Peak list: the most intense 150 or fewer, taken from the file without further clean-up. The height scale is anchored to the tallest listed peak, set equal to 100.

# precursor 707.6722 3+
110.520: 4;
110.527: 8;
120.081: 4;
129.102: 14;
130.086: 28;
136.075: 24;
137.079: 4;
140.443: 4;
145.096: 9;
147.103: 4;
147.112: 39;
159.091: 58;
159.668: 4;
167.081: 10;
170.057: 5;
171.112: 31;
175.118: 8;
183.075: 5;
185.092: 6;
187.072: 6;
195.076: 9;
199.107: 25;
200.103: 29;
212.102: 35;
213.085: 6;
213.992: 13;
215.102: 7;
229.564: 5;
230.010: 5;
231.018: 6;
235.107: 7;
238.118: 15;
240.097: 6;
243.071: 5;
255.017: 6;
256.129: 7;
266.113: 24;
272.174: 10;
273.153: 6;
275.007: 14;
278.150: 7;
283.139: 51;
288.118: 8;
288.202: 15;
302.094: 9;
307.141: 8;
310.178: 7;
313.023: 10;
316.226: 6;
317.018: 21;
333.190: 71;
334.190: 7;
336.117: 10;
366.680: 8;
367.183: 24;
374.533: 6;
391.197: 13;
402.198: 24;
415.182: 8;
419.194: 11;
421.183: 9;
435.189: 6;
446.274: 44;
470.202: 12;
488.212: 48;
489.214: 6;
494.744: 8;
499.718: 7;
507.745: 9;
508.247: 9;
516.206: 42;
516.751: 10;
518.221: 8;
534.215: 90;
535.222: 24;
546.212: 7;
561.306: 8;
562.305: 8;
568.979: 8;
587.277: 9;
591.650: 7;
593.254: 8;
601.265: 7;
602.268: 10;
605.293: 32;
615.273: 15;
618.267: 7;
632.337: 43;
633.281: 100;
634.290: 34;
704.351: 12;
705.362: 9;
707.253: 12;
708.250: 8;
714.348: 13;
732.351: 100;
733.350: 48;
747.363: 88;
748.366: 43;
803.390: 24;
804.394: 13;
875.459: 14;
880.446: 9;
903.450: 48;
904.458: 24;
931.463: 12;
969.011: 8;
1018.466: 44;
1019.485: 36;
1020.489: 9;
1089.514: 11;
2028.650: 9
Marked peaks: 147.112 y1 +K; 333.190 y2 +W; 446.274 y3 +L; 561.306 y4 +D; 632.337 y5 +A; 747.363 y6 +D; 903.450 y8 +GV; 1018.466 y9 +D; 1089.514 y10 +A; 199.107 b2 +PT; 256.129 b3 +G; 419.194 b4 +Y; 534.215 b5 +D; 633.281 b6 +V; 732.351 b7 +V; 803.390 b8 +A; 129.102 y1-H2O; 130.086 y1-NH3; 587.277 y11-NH3^2; 238.118 b3-H2O; 516.206 b5-H2O; 615.273 b6-H2O; 714.348 b7-H2O; 171.112 a2; 391.197 a4; 605.293 a6; 187.072 int(AD); 200.103 int(AQ); 215.102 int(DV); 288.118 int(TAD); 336.117 int(GYD); 415.182 int(DADL); 435.189 int(GYDV); 136.075 imm Y; 159.091 imm W; 137.079 imm Y 13C; 334.190 y2 13C; 535.222 b5 13C; 733.350 b7 13C; 748.366 y6 13C; 804.394 b8 13C; 904.458 y8 13C
Candidates:
  PTGYDVVAQTADGVDADLWK - 99%
Modifications: none
Theoretical neutral mass: 2120.0062 Da
Mass error: -5.4 ppm
Cleavages seen: 16 of 19
Taxon: Homo sapiens

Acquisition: Biological source: Homo sapiens. Fragmentation type: HCD.